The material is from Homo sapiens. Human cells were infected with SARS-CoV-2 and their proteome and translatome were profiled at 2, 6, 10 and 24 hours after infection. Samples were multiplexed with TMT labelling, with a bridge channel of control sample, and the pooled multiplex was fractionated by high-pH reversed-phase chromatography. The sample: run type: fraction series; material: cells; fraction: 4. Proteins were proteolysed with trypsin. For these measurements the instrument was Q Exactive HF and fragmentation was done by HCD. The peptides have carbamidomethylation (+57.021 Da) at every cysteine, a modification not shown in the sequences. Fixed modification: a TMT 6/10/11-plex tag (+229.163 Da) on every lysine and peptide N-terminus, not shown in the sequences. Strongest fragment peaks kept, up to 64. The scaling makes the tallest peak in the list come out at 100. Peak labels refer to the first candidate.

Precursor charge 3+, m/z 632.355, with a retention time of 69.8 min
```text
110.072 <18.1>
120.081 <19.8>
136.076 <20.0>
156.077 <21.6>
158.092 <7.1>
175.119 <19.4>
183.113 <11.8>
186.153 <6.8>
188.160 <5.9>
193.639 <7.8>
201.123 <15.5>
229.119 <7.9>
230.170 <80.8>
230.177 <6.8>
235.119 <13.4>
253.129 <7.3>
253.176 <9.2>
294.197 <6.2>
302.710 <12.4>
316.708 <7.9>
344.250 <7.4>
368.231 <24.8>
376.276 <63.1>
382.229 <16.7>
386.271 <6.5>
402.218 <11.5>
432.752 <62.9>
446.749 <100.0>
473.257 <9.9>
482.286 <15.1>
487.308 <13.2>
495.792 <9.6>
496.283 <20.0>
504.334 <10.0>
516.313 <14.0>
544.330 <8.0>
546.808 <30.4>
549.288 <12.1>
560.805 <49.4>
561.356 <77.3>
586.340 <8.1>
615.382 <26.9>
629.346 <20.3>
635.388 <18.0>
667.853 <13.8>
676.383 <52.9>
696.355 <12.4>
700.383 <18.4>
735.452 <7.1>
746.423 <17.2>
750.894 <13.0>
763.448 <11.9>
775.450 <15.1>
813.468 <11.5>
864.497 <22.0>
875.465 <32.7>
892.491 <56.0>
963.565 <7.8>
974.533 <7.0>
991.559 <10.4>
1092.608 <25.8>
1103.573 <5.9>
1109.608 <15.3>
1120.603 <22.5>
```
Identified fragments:
ion	m/z
y1 +K	376.276
y2 +Q	504.334
y3 +G	561.356
y4 +D	676.383
y5 +V	775.450
b1 +R	386.271
b1(2+)	193.639
b3(2+) +FV	316.708
b4 +M	763.448
b4(2+)	382.229
b5 +E	892.491
b5(2+)	446.749
b6 +V	991.559
b6(2+)	496.283
b7 +E	1120.603
b7(2+)	560.805
b9(2+) +VD	667.853
y2-NH3	487.308
y3-NH3	544.330
b2-NH3	516.313
b3-NH3	615.382
b4-NH3	746.423
b5-NH3	875.465
b6-NH3	974.533
b7-NH3	1103.573
a4	735.452
a5	864.497
a6	963.565
a7	1092.608
internal-EV-CO	201.123
internal-EV	229.119
imm(F)	120.081
cleaved tag	230.170
Peptide candidates:
1. RFVMEVEVDGQK 99%
Modified residues: only the fixed ones
Formula: C78[13C]8H141N19[15N]2O24S
Calculated monoisotopic mass: 1894.0388 Da
Backbone bonds with an ion: 10 of 11
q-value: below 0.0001
Precursor neutral mass: 1894.043 Da
Another precursor seems to contribute: GGVADALLYR, charge 2, m/z 632.37; its peaks: y1 175.119, b5 629.346, y5 635.388, b6 700.383, b7 813.468